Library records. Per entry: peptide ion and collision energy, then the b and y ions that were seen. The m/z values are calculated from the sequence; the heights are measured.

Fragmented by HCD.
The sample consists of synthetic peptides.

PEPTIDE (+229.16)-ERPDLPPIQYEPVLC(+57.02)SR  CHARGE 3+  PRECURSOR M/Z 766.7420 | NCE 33
175.12 [154] y1
364.20 [999] b4(2+)
366.20 [154] y6(2+)
420.74 [230] b5(2+)
469.27 [384] b6(2+)
517.80 [384] b7(2+)
535.27 [154] y4
574.34 [230] b8(2+)
638.37 [615] b9(2+)
719.90 [154] b10(2+)
727.39 [230] b4
729.87 [230] y12(2+)
731.39 [768] y6
784.42 [384] b11(2+)
840.48 [154] b5
860.43 [230] y7
1023.49 [307] y8
1151.55 [230] y9
1361.69 [77] y11
1458.74 [77] y12
1571.83 [77] y13

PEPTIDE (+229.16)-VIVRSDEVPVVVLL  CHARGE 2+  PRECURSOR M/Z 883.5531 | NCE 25
245.19 [70] y2
329.24 [20] b1
344.25 [20] y3
564.33 [30] b8(2+)
612.86 [20] b9(2+)
639.44 [50] y6
662.40 [90] b10(2+)
662.90 [40] y12(2+)
711.93 [430] b11(2+)
761.46 [999] b12(2+)
818.01 [639] b13(2+)
899.55 [10] b6
1028.59 [10] b7
1127.66 [60] b8
1323.78 [20] b10
1324.78 [10] y12
1422.85 [40] b11
1521.92 [20] b12

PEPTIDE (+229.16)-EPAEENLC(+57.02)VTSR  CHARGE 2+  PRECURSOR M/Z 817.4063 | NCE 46
175.12 [589] y1
262.15 [200] y2
359.21 [999] b1
363.20 [130] y3
456.27 [150] b2
462.27 [120] y4
527.30 [310] b3
622.30 [120] y5
656.35 [420] b4
735.38 [80] y6
785.39 [370] b5
849.42 [130] y7
899.43 [420] b6
978.47 [100] y8
1012.51 [60] b7
1107.51 [30] y9
1172.55 [10] b8
1178.55 [50] y10
1275.60 [160] y11

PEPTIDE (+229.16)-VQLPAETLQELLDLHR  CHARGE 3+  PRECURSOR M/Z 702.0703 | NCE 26
175.12 [330] y1
312.18 [320] y2
327.19 [30] y5(2+)
329.24 [40] b1
383.73 [100] y6(2+)
425.26 [360] y3
448.25 [100] y7(2+)
457.30 [130] b2
512.28 [300] y8(2+)
540.29 [769] y4
568.82 [210] y9(2+)
570.38 [999] b3
619.35 [220] y10(2+)
653.37 [899] y5
667.43 [10] b4
683.87 [60] y11(2+)
738.47 [370] b5
766.46 [699] y6
767.91 [100] y13(2+)
824.46 [10] y14(2+)
867.51 [639] b6
888.49 [10] y15(2+)
895.50 [869] y7
965.55 [140] b15(2+)
968.56 [699] b7
1023.56 [879] y8
1081.65 [450] b8
1136.64 [160] y9
1209.70 [90] b9
1237.69 [90] y10
1338.75 [50] b10
1366.73 [20] y11
1437.77 [20] y12
1451.83 [10] b11

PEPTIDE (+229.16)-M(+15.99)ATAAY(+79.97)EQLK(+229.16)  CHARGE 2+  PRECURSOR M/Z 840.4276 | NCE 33
376.28 [999] y1
377.21 [420] b1
448.24 [240] b2
489.36 [350] y2
549.29 [230] b3
617.42 [300] y3
620.33 [200] b4
691.36 [130] b5
746.46 [180] y4
934.39 [60] b6
989.49 [200] y5
1060.53 [280] y6
1063.44 [80] b7
1131.56 [340] y7
1191.50 [50] b8
1232.61 [270] y8
1303.65 [280] y9

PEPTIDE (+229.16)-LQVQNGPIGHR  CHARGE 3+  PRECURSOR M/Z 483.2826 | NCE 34
156.59 [10] y2(2+)
175.12 [190] y1
185.10 [30] y3(2+)
290.17 [150] y5(2+)
312.18 [60] y2
318.68 [90] y6(2+)
343.25 [210] b1
369.20 [460] y3
471.31 [999] b2
482.28 [220] y4
570.38 [529] b3
579.34 [350] y5
636.36 [300] y6
637.36 [90] b10(2+)
698.44 [200] b4
750.40 [340] y7
812.48 [50] b5
869.50 [70] b6
878.46 [40] y8

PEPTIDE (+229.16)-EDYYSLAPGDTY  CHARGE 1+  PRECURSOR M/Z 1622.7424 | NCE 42
182.08 [10] y1
283.13 [10] y2
359.21 [150] b1
474.24 [999] b2
552.23 [10] y5
637.30 [380] b3
800.37 [270] b4
887.40 [190] b5
1000.48 [20] b6